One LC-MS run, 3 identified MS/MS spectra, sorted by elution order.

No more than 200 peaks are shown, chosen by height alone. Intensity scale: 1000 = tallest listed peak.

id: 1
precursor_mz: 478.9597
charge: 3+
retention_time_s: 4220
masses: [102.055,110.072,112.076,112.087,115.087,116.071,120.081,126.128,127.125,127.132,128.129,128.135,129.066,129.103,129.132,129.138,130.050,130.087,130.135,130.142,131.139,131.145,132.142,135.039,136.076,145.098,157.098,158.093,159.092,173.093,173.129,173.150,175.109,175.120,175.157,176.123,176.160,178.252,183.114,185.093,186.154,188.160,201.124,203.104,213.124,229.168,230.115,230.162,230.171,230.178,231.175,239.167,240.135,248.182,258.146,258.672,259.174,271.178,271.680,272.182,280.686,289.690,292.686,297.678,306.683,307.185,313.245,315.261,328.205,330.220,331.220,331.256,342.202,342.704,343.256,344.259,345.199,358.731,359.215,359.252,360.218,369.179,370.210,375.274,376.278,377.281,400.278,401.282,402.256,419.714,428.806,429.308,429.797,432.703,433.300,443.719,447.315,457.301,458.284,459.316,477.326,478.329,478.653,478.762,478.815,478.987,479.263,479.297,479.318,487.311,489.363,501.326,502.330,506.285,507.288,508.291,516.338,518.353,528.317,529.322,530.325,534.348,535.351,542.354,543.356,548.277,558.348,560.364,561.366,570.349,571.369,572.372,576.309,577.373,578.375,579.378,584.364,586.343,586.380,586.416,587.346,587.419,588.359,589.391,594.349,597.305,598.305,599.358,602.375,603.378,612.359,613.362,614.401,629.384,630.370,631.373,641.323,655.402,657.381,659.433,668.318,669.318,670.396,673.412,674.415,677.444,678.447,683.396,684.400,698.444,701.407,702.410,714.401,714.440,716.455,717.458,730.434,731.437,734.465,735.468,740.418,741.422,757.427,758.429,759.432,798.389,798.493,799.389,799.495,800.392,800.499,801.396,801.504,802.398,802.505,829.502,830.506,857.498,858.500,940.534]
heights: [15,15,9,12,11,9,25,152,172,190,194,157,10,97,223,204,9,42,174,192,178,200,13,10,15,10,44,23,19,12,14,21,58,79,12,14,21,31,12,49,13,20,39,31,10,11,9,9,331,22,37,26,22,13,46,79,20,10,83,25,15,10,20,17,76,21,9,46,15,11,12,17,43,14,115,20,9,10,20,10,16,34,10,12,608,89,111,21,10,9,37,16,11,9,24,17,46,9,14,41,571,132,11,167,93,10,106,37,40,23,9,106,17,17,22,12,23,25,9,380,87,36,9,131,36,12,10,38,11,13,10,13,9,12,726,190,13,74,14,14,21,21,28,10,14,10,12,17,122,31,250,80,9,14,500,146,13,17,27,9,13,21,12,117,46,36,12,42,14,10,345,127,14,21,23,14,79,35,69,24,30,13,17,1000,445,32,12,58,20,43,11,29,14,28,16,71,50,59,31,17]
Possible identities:
  [+229.1629]-LGETAGVTTK[+229.1629] | firm, 99%
Modifications: a TMT 6/10/11-plex tag on the N-terminus and a TMT 6/10/11-plex tag on K10; Protein match: Pirin domain protein (Dhaf_4026, B8FT20); Position in protein: 158-167
Interpreted peaks: imm E (102.055); reporter (126.128); reporter (127.125); reporter (127.132); reporter (128.129); reporter (128.135); int. AG (129.066); int. GV-28 (129.103); reporter (129.132); reporter (129.138); reporter (130.135); reporter (130.142); reporter (131.139); reporter (131.145); reporter M+1 (132.142); int. TA-28 (145.098); int. GV (157.098); int. TA (173.093); int. VT-28 (173.129); int. TT-28 (175.109); int. VT-18 (183.114); int. TT-18 (185.093); int. VT (201.124); int. TT (203.104); int. TAG (230.115); y(2)-18^2 (230.162); intact tag (230.171); intact tag M+1 (231.175); y(2)^2 (239.167); int. GVT-18 (240.135); int. GVT (258.146); y(3)-18^2 (280.686); y(3)^2 (289.690); a(1) (315.261); y(4)-18^2 (330.220); b(1) (343.256); b(1) M+1 (344.259); y(5)-18^2 (358.731); y(1)-17 (359.252); y(1) (376.278); y(1) M+1 (377.281); b(2) (400.278); b(2) M+1 (401.282); y(2)-18 (459.316); y(2) (477.326); y(2) M+1 (478.329); a(3) (501.326); a(3) M+1 (502.330); b(3) (529.322); b(3) M+1 (530.325); y(3)-18 (560.364); y(3)-18 M+1 (561.366); y(3) (578.375); y(3) M+1 (579.378); a(4) (602.375); a(4) M+1 (603.378); b(4)-18 (612.359); b(4)-18 M+1 (613.362); b(4) (630.370); b(4) M+1 (631.373); y(4)-18 (659.433); a(5) (673.412); a(5) M+1 (674.415); y(4) (677.444); y(4) M+1 (678.447); b(5)-18 (683.396); b(5)-18 M+1 (684.400); b(5) (701.407); b(5) M+1 (702.410); y(5)-18 (716.455); y(5)-18 M+1 (717.458); a(6) (730.434); a(6) M+1 (731.437); y(5) (734.465); y(5) M+1 (735.468); b(6)-18 (740.418); b(6)-18 M+1 (741.422); b(6) (758.429); b(6) M+1 (759.432); a(7) (829.502); a(7) M+1 (830.506); b(7) (857.498); b(7) M+1 (858.500); b(8)-18 (940.534)

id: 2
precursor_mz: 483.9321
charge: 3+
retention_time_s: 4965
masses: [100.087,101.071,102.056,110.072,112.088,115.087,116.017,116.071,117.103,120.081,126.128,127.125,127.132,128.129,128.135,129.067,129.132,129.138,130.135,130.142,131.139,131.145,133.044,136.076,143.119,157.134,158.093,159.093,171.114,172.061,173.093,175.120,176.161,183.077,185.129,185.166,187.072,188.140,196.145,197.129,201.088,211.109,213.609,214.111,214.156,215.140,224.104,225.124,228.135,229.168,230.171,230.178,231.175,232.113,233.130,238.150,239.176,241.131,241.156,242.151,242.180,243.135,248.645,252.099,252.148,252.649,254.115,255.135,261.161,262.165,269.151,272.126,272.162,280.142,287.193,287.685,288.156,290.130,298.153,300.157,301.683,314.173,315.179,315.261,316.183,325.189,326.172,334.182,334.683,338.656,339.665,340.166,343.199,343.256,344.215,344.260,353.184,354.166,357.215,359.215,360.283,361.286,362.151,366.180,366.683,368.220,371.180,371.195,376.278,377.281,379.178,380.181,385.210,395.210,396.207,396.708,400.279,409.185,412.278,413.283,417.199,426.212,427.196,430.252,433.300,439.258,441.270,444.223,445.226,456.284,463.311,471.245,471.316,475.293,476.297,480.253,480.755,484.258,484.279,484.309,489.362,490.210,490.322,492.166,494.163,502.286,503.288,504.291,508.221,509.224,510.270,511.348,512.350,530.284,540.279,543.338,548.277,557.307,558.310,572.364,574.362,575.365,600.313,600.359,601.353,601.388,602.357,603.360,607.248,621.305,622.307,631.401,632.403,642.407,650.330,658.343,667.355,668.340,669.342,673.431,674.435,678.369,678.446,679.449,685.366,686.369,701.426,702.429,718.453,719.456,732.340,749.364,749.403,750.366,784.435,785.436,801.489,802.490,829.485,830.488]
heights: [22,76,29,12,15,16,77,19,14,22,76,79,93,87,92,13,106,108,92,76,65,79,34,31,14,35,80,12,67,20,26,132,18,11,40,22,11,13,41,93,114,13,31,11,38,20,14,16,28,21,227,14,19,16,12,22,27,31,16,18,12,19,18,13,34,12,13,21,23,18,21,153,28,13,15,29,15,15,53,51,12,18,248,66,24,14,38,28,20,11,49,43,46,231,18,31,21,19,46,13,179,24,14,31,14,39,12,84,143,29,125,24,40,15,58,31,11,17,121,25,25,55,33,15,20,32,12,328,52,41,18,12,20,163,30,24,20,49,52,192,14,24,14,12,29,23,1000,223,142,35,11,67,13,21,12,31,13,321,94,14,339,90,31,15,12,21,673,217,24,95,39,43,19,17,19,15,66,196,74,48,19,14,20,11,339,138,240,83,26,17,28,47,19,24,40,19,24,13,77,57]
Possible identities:
  [+229.1629]-LC[+57.0215]VVQIEGM[+15.9949]R | firm, 99%
Modifications: a TMT 6/10/11-plex tag on the N-terminus, carbamidomethylation on C2 and oxidation on M9; Protein match: 4Fe-4S ferredoxin, iron-sulphur binding, conserved site (Dhaf_3777, B8FRN3); Position in protein: 49-58
Interpreted peaks: imm Q (101.071); imm E (102.056); imm R-17 (112.088); reporter (126.128); reporter (127.125); reporter (127.132); reporter (128.129); reporter (128.135); reporter (129.132); reporter (129.138); reporter (130.135); reporter (130.142); reporter (131.139); reporter (131.145); imm C(cam) (133.044); y(1)-17 (158.093); y(1) (175.120); int. EG (187.072); int. QI-28 (214.156); int. IE-28 (215.140); int. IE-18 (225.124); int. VQ (228.135); intact tag (230.171); intact tag M+1 (231.175); int. QI (242.151); int. IE (243.135); int. IEG (300.157); y(3)-64 (315.179); a(1) (315.261); y(3)-64 M+1 (316.183); b(1) (343.256); b(1) M+1 (344.260); int. QIE-18 (353.184); y(3)-17 (362.151); y(6)-18^2 (366.180); y(6)-18^2 M+1 (366.683); int. QIE (371.195); y(3) (379.178); y(3) M+1 (380.181); y(4)-64 (444.223); y(4)-64 M+1 (445.226); a(2) (475.293); a(2) M+1 (476.297); y(4)-18 (490.210); b(2) (503.288); b(2) M+1 (504.291); y(4) (508.221); y(4) M+1 (509.224); y(5)-64 (557.307); y(5)-64 M+1 (558.310); a(3) (574.362); a(3) M+1 (575.365); b(3) (602.357); b(3) M+1 (603.360); y(5) (621.305); y(5) M+1 (622.307); a(4) (673.431); a(4) M+1 (674.435); y(6)-64 (685.366); y(6)-64 M+1 (686.369); b(4) (701.426); b(4) M+1 (702.429); y(6)-17 (732.340); y(6) (749.364); y(6) M+1 (750.366); y(7)-64 (784.435); y(7)-64 M+1 (785.436); a(5) (801.489); a(5) M+1 (802.490); b(5) (829.485); b(5) M+1 (830.488)

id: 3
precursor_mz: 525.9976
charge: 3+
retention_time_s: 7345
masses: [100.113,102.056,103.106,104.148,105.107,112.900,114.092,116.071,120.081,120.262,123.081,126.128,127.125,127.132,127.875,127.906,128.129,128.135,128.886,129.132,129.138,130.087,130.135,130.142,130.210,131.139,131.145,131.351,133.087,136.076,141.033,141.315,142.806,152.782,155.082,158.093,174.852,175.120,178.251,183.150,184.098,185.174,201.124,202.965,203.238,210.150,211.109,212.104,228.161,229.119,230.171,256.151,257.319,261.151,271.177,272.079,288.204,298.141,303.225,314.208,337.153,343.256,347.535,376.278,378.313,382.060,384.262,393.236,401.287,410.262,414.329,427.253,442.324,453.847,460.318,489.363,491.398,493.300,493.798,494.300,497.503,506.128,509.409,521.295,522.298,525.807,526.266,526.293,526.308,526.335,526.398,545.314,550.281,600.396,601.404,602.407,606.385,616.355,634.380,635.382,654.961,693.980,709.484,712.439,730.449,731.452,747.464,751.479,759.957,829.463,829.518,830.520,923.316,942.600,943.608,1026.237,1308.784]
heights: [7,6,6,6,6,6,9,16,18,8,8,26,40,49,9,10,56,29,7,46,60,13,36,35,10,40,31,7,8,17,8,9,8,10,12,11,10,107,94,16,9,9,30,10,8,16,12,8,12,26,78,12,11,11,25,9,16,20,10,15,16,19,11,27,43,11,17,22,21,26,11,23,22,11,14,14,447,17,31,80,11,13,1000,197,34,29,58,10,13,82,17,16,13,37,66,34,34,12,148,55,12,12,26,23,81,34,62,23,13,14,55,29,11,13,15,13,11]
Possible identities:
  [+229.1629]-YQILVESLLIR | firm, 99%
Modifications: a TMT 6/10/11-plex tag on the N-terminus; Protein match: DUF1573 domain-containing protein (Dhaf_0391, B8G1T5); Position in protein: 8-18
Interpreted peaks: imm E (102.056); reporter (126.128); reporter (127.125); reporter (127.132); reporter (128.129); reporter (128.135); reporter (129.132); reporter (129.138); reporter (130.135); reporter (130.142); reporter (131.139); reporter (131.145); imm Y (136.076); y(1)-17 (158.093); y(1) (175.120); intact tag (230.171); y(2)-17 (271.177); y(2) (288.204); int. SLL (314.208); y(3)-17 (384.262); b(1) (393.236); y(3) (401.287); a(2) (493.300); b(2) (521.295); b(2) M+1 (522.298); y(5) (601.404); y(5) M+1 (602.407); a(3) (606.385); b(3) (634.380); b(3) M+1 (635.382); y(6)-18 (712.439); y(6) (730.449); y(6) M+1 (731.452); b(4) (747.464); y(7) (829.518); y(7) M+1 (830.520); y(8) (942.600); y(8) M+1 (943.608)

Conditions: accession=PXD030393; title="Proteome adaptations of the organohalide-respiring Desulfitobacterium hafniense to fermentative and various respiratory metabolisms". The sample is from Desulfitobacterium hafniense DCB-2. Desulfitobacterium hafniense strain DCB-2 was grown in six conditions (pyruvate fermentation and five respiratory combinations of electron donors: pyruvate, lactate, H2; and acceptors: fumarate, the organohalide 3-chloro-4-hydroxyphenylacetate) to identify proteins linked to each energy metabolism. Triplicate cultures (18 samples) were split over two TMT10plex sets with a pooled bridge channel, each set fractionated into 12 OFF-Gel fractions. Conditions of this sample: strain: DCB-2; material: cells; extract: OFF-Gel peptide fraction; fraction: 07. The digest was prepared with trypsin. Spectra were acquired by HCD fragmentation; the instrument was Orbitrap Fusion Lumos.